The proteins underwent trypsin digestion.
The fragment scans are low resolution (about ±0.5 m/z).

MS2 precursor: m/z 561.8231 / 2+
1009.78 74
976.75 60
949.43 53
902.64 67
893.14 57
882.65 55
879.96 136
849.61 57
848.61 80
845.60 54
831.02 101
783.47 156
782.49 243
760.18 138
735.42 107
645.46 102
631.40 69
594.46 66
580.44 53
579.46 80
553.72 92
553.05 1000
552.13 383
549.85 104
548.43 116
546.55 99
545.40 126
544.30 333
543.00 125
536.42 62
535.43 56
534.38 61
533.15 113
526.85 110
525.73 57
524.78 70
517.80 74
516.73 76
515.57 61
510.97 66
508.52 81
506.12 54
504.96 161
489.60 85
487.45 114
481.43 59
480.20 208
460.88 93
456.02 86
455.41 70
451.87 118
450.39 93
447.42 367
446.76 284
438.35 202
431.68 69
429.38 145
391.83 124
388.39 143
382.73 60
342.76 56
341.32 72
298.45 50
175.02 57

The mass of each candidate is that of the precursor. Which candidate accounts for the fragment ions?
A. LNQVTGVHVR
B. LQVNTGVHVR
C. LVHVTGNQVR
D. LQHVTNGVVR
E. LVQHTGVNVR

E. Series b and y, matched ions: 5 for A, 8 for B, 7 for C, 7 for D and 14 for E.

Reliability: 0.99
Annotation:
175.02 y1+
388.39 y3+
487.45 y4+
544.30 y5+
645.46 y6+
782.49 y7+
391.83 y7++
456.02 y8++
1009.78 y9+
341.32 b3+
579.46 b5+
735.42 b7+
450.39 a4+
553.05 prec-H2O++
553.72 prec-NH3++
545.40 y5+ isotope
783.47 y7+ isotope